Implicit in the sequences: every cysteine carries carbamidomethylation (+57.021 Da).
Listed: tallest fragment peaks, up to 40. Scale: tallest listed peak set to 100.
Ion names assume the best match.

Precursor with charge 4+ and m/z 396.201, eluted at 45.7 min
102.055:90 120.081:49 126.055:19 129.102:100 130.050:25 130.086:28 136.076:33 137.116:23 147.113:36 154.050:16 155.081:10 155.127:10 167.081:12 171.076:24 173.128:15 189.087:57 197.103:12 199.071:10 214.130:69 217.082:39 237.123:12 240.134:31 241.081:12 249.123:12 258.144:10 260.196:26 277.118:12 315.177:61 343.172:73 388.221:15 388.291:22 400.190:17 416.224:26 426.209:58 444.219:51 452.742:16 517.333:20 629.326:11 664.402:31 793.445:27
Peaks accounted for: 102.055 immonium E, 120.081 immonium F, 129.102 y1-H2O, 130.086 y1-NH3, 147.113 y1, 189.087 ES-CO internal, 197.103 b2-NH3, 199.071 ES-H2O internal, 214.130 b2, 217.082 ES internal, 240.134 EK-H2O internal, 249.123 EF-CO internal, 258.144 EK internal, 260.196 y2, 277.118 EF internal, 315.177 a3, 343.172 b3, 388.221 y6-H2O++, 388.291 y3, 416.224 a4, 426.209 b4-H2O, 444.219 b4, 452.742 y7-H2O++, 517.333 y4, 664.402 y5, 793.445 y6
Plausible peptides:
1) RGETESEEFEKLK [99%]
Intensity explained: 80% | From protein: Caldesmon (CALD1, Q05682) | Residues: 543-555 | Observed mass: 1580.775 Da | Order not fixed by the main ion series: R1-G2, E5-E7

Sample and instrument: The biological material was derived from Homo sapiens. Cleavage enzyme: trypsin. The method of fragmentation was HCD.